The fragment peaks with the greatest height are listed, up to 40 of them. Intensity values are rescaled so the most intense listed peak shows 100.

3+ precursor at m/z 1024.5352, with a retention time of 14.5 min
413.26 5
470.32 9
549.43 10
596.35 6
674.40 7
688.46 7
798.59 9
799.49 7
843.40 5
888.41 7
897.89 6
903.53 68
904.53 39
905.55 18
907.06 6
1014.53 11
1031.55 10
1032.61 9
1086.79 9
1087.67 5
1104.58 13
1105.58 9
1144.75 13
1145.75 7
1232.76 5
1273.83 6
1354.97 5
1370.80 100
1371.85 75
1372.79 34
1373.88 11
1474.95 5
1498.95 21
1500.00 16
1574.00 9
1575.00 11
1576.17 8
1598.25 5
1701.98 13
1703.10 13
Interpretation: TESIKESESLKELVQPEIQPQEFLNR
Est. probability: 90%
Modified residues: none | Calculated monoisotopic mass: 3070.5823 Da | Explained intensity: 66% | Bond coverage: 11 of 25 | Source protein: Caprin family member 2 (Caprin2, A0ABK0M449) | Observed mass: 3070.584 Da
Fragment matches: 413.26 = b4-H2O; 549.43 = y4; 688.46 = b6; 903.53 = y7; 1014.53 = y8-NH3; 1031.55 = y8; 1104.58 = b10; 1105.58 = b10 13C; 1144.75 = y9; 1145.75 = y9 13C; 1232.76 = b11; 1273.83 = y10; 1370.80 = y11; 1371.85 = y11 13C; 1474.95 = b13; 1498.95 = y12; 1500.00 = y12 13C; 1574.00 = b14; 1701.98 = b15; 1703.10 = b15 13C

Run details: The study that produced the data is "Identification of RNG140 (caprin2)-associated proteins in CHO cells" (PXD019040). Sampled organism(s): Rattus norvegicus. Sample details: strain: CHO; material: cells; genotype: stable expression of RNG140-GFP; treatment: anti-GFP immunoprecipitation; extract: immunoprecipitate, in-gel trypsin digest. The digestion used trypsin. Data were collected on LTQ Orbitrap Elite. The fragment scans are low resolution (about ±0.5 m/z).